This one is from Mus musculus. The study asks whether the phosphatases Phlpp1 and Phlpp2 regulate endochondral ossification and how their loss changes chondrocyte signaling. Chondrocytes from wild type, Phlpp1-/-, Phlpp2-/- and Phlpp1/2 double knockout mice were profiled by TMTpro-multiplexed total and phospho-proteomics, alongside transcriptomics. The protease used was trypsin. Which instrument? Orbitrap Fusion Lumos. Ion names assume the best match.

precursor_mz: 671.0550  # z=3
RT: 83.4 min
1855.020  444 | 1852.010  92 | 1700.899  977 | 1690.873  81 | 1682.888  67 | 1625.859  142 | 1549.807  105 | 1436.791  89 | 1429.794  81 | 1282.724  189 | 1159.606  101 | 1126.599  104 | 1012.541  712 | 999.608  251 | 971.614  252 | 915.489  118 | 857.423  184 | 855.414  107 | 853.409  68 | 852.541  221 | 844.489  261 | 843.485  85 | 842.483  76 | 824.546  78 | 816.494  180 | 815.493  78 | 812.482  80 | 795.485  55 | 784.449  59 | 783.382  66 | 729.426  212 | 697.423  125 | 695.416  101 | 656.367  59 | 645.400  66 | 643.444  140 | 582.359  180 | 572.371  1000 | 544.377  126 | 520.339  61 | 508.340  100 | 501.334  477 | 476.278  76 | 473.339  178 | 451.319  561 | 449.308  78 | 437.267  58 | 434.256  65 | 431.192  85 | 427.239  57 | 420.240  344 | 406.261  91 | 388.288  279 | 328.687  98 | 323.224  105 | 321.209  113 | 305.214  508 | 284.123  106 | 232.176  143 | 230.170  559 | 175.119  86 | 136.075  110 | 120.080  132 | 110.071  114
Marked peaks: 451.319 [y1]; 582.359 [y2]; 729.426 [y3]; 915.489 [y5]; 1012.541 [y6]; 1159.606 [y7]; 420.240 [b1]; 852.541 [b2]; 999.608 [b3]; 1282.724 [b6]; 1429.794 [b7]; 824.546 [a2]; 971.614 [a3]; 284.123 [internal-PGE]; 431.192 [internal-FPGE]; 120.080 [immonium F]; 305.214 [intact tag]
Best match: [+304.2071]-DK[+304.2071]FPGEFMK[+304.2071] - 99%
Modifications: a TMTpro tag on the N-terminus, a TMTpro tag on K2 and a TMTpro tag on K9 | Elemental formula: C75[13C]21H150N14[15N]6O23S | Theoretical neutral mass: 2010.1430 Da | Error: +0.1 ppm | Intensity explained: 34% | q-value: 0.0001 | Order taken from the database: G5-E6